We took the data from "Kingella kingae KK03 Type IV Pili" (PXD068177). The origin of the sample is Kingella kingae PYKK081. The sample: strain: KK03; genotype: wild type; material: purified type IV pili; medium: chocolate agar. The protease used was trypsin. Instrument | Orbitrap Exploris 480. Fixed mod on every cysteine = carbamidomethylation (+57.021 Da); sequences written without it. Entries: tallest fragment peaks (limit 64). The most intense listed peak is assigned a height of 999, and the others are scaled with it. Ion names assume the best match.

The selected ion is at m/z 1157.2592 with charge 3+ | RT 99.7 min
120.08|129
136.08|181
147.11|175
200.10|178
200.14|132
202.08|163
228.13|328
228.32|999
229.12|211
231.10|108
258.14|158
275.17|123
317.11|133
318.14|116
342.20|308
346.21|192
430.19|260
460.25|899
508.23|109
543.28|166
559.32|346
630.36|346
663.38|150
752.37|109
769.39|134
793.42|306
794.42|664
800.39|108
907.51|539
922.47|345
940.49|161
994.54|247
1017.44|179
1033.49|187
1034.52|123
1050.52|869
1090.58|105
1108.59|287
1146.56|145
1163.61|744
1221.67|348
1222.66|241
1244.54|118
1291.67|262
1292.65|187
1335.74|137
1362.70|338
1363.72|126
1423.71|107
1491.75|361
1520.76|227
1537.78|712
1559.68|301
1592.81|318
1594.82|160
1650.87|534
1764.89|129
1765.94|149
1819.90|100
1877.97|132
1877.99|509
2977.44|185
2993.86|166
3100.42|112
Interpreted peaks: {"y1": 147.11, "y2": 275.17, "y3": 346.21, "y4": 460.25, "y5": 559.32, "y6": 630.36, "y7": 793.42, "y8": 922.47, "y9": 1050.52, "y10": 1163.61, "y11": 1291.67, "y12": 1362.70, "y13": 1491.75, "y14": 1592.81, "y16": 1819.90, "b2": 229.12, "b3": 342.20, "b6": 663.38, "b7": 794.42, "b8": 907.51, "b9": 994.54, "b10": 1108.59, "b11": 1221.67, "b14": 1537.78, "b14++": 769.39, "b15": 1650.87, "b16": 1764.89, "b17": 1877.99, "y2-NH3": 258.14, "y9-NH3": 1033.49, "b10-H2O": 1090.58, "b14-NH3": 1520.76, "int AQ": 200.10, "int NL-CO": 200.14, "int SN": 202.08, "int NL": 228.13, "int TE": 231.10, "int NSD": 317.11, "int LNSD": 430.19, "immonium Y": 136.08}
Proposed sequence: DLLIAHMLSNLNSDINITEAQIQEYAVNAQK (0.99)
Modified residues: none; Precursor mass error: -0.0 ppm; Observed mass: 3468.756 Da; Residues whose order the peaks leave open: D1-L2, I4-H6, N12-D14